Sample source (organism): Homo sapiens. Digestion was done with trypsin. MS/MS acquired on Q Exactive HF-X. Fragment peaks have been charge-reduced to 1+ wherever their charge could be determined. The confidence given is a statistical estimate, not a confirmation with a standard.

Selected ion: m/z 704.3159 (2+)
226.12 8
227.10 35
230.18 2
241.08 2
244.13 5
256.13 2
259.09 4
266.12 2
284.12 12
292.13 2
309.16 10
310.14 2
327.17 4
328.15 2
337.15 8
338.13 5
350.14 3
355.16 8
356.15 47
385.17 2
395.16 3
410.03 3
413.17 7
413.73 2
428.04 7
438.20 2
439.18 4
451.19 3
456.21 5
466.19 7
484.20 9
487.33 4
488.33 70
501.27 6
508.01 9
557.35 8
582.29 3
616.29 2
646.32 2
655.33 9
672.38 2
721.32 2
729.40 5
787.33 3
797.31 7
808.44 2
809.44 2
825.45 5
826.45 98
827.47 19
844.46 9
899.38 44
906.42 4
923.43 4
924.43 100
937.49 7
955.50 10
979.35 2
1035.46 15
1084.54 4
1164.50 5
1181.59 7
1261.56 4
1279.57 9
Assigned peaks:
* 226.12 = b3
* 227.10 = internal PE
* 241.08 = internal EE-H2O
* 259.09 = internal EE
* 266.12 = internal GPE-H2O
* 284.12 = internal GPE
* 327.17 = a4
* 337.15 = b4-H2O
* 338.13 = internal PEE-H2O
* 355.16 = b4
* 356.15 = internal PEE
* 413.17 = internal GPEE
* 413.73 = y8-H3PO4^2+
* 456.21 = a5
* 466.19 = b5-H2O
* 484.20 = b5
* 488.33 = y4
* 557.35 = y5-H3PO4
* 655.33 = y5
* 672.38 = y6-H3PO4
* 729.40 = y7-H3PO4
* 826.45 = y8-H3PO4
* 827.47 = y8-H3PO4 isotope
* 906.42 = y8-H2O
* 924.43 = y8
* 955.50 = y9-H3PO4
* 1035.46 = y9-H2O
* 1084.54 = y10-H3PO4
* 1164.50 = y10-H2O
* 1181.59 = y11-H3PO4
* 1261.56 = y11-H2O
* 1279.57 = y11
Proposed peptide: AGPEEPGDS[Phospho]PPLR[Label:13C(6)]
Probability correct: 0.99
Competing matches: none
Mass error: -0.1 ppm | Explained intensity: 77% | Species: Homo sapiens | Precursor neutral mass: 1406.617 Da | Residues whose order the peaks leave open: A1-G2, P6-D8, P10-R13